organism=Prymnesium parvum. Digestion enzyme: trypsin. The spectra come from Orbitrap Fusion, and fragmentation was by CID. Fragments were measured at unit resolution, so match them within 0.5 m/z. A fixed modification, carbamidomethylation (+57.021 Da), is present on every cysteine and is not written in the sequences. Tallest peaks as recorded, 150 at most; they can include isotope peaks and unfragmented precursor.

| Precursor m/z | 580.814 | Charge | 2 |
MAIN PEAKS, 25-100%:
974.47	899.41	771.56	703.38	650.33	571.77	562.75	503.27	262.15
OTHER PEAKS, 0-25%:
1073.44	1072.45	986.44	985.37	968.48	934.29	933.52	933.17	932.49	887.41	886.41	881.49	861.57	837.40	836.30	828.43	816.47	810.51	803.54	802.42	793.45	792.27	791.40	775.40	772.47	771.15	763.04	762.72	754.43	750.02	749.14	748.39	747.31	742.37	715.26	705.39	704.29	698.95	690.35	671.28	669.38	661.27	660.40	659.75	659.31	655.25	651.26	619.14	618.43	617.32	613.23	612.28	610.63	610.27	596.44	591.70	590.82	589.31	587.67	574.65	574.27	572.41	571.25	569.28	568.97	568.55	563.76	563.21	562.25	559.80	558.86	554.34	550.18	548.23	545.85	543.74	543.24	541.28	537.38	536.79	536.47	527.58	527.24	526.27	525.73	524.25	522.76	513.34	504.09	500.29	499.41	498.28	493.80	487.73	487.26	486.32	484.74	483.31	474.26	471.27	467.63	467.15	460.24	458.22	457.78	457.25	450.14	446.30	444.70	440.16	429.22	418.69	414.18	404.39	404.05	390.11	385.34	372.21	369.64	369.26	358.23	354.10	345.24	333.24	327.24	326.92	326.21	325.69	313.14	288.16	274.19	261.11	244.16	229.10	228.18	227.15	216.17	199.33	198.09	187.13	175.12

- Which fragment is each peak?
  p-H2O++ (571.77) | y6 (703.38) | b9 (899.41) | y2 (262.15) | y9 (974.47) | y3 (333.24) | y7 (816.47) | b5 (458.22) | y9++ (487.73) | y5 (574.27) | b10 (986.44) | b5-H2O (440.16) | b8 (828.43) | b3 (274.19) | y1 (175.12) | y6 M+1 (704.29) | y8 (887.41) | b9-H2O (881.49) | y4 (446.30) | y10++ (537.38) | b2 (187.13) | b4 (345.24) | y4-NH3 (429.22) | b7 (715.26) | b6-H2O (569.28) | b10-H2O (968.48)

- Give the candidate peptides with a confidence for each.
  SVSALEQLASR
Match probability: 0.99

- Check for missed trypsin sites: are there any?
  No missed cleavages.